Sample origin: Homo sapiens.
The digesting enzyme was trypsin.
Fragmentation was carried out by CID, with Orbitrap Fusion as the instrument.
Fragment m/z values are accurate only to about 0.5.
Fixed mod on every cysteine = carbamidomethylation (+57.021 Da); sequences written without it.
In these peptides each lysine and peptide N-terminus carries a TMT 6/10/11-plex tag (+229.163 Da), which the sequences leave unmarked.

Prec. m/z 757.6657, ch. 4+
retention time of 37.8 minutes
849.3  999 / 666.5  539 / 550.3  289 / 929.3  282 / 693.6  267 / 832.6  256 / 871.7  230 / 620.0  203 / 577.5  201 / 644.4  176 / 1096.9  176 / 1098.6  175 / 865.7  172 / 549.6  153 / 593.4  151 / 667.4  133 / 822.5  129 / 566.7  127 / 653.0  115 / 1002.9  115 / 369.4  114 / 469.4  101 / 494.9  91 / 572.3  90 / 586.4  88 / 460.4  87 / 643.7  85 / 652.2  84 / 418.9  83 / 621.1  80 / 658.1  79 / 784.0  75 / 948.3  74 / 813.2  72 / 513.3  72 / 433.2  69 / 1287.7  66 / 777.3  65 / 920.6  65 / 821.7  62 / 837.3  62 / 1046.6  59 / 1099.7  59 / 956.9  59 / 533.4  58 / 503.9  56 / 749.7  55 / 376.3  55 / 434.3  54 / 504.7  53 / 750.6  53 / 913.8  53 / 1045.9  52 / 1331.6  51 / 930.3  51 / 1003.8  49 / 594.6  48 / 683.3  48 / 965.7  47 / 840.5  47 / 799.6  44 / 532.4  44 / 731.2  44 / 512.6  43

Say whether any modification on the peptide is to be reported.
No modification to report.

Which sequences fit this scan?
ILSHGVTSFCPTLVTSPPEVYHK (prob. 0.99)

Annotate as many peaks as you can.
369.4 -> b5++, 376.3 -> y1, 418.9 -> b6++, 469.4 -> b7++, 513.3 -> y2, 566.7 -> y13+++, 586.4 -> b9++, 593.4 -> y8++, 620.0 -> y14+++, 666.5 -> b10++, 693.6 -> y10++, 849.3 -> y13++, 871.7 -> b14++, 929.3 -> y14++, 965.7 -> b16++, 1002.9 -> y15++, 1096.9 -> y17++, 1098.6 -> y7, 1099.7 -> y7 M+1, 1331.6 -> b10

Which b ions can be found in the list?
b5, b6, b7, b9, b10, b14 and b16.

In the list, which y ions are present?
y1, y2, y7, y8, y10, y13, y14, y15 and y17.